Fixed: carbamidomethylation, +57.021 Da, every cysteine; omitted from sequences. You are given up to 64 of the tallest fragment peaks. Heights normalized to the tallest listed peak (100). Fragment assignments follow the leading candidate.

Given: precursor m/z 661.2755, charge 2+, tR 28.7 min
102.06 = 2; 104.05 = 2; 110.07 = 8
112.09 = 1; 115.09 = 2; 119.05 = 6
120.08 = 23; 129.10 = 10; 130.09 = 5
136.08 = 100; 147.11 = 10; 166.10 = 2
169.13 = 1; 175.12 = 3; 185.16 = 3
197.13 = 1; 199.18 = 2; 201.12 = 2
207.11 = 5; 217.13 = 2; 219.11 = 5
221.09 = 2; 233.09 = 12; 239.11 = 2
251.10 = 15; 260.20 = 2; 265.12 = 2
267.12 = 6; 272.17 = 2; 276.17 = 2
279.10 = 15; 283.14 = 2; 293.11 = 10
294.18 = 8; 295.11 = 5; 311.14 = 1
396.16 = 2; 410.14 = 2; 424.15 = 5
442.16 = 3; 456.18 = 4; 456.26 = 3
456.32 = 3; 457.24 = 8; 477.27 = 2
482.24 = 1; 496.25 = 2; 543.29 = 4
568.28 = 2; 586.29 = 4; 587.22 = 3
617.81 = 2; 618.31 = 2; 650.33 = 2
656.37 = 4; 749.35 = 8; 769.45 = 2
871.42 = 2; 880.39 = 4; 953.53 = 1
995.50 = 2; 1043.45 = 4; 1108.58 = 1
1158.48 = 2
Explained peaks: immonium E at 102.06 | immonium M at 104.05 | immonium F at 120.08 | y1-H2O at 129.10 | y1-NH3 at 130.09 | immonium Y at 136.08 | y1 at 147.11 | a2 at 251.10 | internal-EY-CO at 265.12 | internal-M(ox)F-CO at 267.12 | y2-H2O at 276.17 | b2 at 279.10 | internal-YF-CO at 283.14 | internal-EY at 293.11 | y2 at 294.18 | internal-M(ox)F at 295.11 | internal-YF at 311.14 | b3-H2O at 424.15 | b3 at 442.16 | y3 at 457.24 | y4-H2O at 568.28 | y4 at 586.29 | internal-YM(ox)FE at 587.22 | y6 at 880.39 | y7 at 1043.45 | y8 at 1158.48
Putative peptide: YDYM(ox)FEYFK (0.99)
Modified residues: oxidation on M4; Molecular formula: C65H80N10O18S; Calculated monoisotopic mass: 1320.5373 Da; Bond coverage: 7 of 8; Protein match: Glutamate--cysteine ligase (SAMN05660923_02140, A0A1H3AUE7); Location: 147-155; Protein's organism: Tepidimicrobium xylanilyticum; Neutral mass: 1320.536 Da; Residues whose order the peaks leave open: M4-F5

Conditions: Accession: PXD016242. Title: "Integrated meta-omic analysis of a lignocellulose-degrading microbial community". Conditions of this sample: organism: SEM1b microbial consortium (Ruminiclostridium thermocellum, Coprothermobacter proteolyticus, Methanothermobacter thermautotrophicus and others); material: cells from culture; medium: spruce cellulose medium; time: 18 h. Digestion of the proteins employed trypsin. The peptide ions were fragmented by HCD; the mass spectrometer was Q Exactive.